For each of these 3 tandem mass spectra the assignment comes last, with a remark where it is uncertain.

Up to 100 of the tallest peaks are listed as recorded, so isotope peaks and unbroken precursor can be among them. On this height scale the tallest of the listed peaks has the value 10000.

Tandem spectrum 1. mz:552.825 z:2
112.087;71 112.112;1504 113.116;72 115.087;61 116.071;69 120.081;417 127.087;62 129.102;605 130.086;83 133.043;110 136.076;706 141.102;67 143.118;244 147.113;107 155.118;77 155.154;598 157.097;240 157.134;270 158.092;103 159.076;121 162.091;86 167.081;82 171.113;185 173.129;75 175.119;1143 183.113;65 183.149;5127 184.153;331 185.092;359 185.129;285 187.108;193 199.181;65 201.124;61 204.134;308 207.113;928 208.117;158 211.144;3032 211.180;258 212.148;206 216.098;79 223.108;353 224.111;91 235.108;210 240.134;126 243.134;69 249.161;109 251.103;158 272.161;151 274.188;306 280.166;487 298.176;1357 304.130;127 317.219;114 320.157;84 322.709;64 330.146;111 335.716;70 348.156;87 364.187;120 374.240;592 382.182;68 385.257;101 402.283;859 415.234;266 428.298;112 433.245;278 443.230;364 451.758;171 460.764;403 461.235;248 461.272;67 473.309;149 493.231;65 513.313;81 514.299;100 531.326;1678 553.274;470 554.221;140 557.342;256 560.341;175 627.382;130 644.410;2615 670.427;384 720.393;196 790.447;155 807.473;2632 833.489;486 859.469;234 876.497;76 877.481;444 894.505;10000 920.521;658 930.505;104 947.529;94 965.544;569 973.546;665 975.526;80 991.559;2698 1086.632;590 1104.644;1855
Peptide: (+26)-LASYLEKVR 75%
Ion assignments: 175.119 y1, 274.188 y2, 402.283 y3, 531.326 y4, 644.410 y5, 322.709 y5++, 807.473 y6, 894.505 y7, 965.544 y8, 211.144 b2, 298.176 b3, 461.235 b4, 158.092 y1-NH3, 385.257 y3-NH3, 513.313 y4-H2O, 514.299 y4-NH3, 627.382 y5-NH3, 790.447 y6-NH3, 876.497 y7-H2O, 877.481 y7-NH3, 947.529 y8-H2O, 280.166 b3-H2O, 443.230 b4-H2O, 112.112 a1, 183.149 a2, 433.245 a4, 1104.644 parent, 159.076 int(AS), 223.108 int(SY-CO), 243.134 int(LE), 251.103 int(SY), 364.187 int(SYL), 493.231 int(SYLE), 112.087 Imm-R-NH3, 136.076 Imm-Y, 113.116 a1 isotope, 184.153 a2 isotope, 212.148 b2 isotope, 224.111 int(SY-CO) isotope

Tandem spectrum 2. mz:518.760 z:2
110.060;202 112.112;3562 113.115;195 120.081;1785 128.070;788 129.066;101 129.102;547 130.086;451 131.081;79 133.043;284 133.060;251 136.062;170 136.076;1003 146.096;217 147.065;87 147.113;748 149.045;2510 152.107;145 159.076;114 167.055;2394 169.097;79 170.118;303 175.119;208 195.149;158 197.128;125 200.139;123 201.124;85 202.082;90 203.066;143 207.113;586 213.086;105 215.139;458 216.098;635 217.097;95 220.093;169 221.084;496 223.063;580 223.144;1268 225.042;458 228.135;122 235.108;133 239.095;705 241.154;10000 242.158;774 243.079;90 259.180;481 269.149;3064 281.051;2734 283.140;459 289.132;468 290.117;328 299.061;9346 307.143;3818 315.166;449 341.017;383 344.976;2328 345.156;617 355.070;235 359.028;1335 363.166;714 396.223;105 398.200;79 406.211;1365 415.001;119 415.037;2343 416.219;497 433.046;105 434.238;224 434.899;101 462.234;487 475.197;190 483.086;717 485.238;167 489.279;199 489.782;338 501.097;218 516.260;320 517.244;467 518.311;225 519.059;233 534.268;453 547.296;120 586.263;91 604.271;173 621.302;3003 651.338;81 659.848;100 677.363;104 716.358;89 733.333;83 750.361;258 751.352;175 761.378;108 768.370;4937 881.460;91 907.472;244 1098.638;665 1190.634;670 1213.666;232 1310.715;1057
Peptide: (+26)-ELFSQVC(cam)K 80%
Ion assignments: 147.113 y1, 307.143 y2, 406.211 y3, 534.268 y4, 621.302 y5, 768.370 y6, 881.460 y7, 269.149 b2, 416.219 b3, 129.102 y1-H2O, 130.086 y1-NH3, 289.132 y2-H2O, 290.117 y2-NH3, 516.260 y4-H2O, 604.271 y5-NH3, 750.361 y6-H2O, 485.238 b4-H2O, 128.070 a1, 241.154 a2, 200.139 int(QV-CO), 207.113 int(FS-CO), 216.098 int(SQ), 217.097 int(FS-H2O), 228.135 int(QV), 235.108 int(FS), 315.166 int(SQV), 345.156 int(FSQ-H2O), 363.166 int(FSQ), 462.234 int(FSQV), 475.197 int(SQVC(cam)), 120.081 Imm-F, 133.043 Imm-C(cam), 242.158 a2 isotope

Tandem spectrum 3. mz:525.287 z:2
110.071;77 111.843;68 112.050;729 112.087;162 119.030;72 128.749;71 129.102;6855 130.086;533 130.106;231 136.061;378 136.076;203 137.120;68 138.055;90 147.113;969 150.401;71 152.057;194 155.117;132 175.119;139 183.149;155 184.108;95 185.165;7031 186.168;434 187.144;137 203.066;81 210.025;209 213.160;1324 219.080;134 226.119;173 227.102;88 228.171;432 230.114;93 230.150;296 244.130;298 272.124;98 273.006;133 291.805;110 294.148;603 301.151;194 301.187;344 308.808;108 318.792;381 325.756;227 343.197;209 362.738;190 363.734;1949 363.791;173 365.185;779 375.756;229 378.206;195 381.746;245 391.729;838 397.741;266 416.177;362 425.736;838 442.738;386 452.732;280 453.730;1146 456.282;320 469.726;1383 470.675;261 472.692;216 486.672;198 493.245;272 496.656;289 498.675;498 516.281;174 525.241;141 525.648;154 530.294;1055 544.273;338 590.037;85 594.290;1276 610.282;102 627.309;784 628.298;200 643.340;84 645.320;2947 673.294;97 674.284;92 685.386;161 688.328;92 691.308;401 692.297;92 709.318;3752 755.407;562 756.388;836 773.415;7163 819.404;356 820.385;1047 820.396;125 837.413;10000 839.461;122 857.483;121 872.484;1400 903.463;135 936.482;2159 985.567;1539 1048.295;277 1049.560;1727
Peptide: LVKDTQAM(ox)K 99%
Formula: C44H80N12O15S
Organism: Homo sapiens
Termini: one end was not made by the enzyme
Residues the ladder does not order: none
Ion assignments: 147.113 y1, 294.148 y2, 365.185 y3, 493.245 y4, 594.290 y5, 709.318 y6, 837.413 y7, 936.482 y8, 213.160 b2, 456.282 b4, 685.386 b6, 343.197 b6++, 903.463 b8, 129.102 y1-H2O, 130.086 y1-NH3, 230.150 y2-CH4SO, 301.187 y3-CH4SO, 530.294 y5-CH4SO, 645.320 y6-CH4SO, 691.308 y6-H2O, 692.297 y6-NH3, 773.415 y7-CH4SO, 819.404 y7-H2O, 820.385 y7-NH3, 872.484 y8-CH4SO, 839.461 b8-CH4SO, 185.165 a2, 516.281 parent-H2O++, 1049.560 parent, 219.080 int(AM(ox)), 228.171 int(VK), 230.114 int(TQ), 244.130 int(KD), 301.151 int(TQA), 416.177 int(DTQA), 130.106 y1-H2O isotope, 186.168 a2 isotope

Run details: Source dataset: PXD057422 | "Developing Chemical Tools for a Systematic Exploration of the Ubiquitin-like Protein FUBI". The sample was prepared from Homo sapiens. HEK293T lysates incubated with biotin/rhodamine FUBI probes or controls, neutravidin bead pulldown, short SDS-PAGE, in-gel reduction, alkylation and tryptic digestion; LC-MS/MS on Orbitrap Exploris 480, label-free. Digestion: trypsin. The instrument used was Orbitrap Exploris 480. Multiply charged fragments may be listed at their singly charged m/z, since the data were charge-deconvoluted.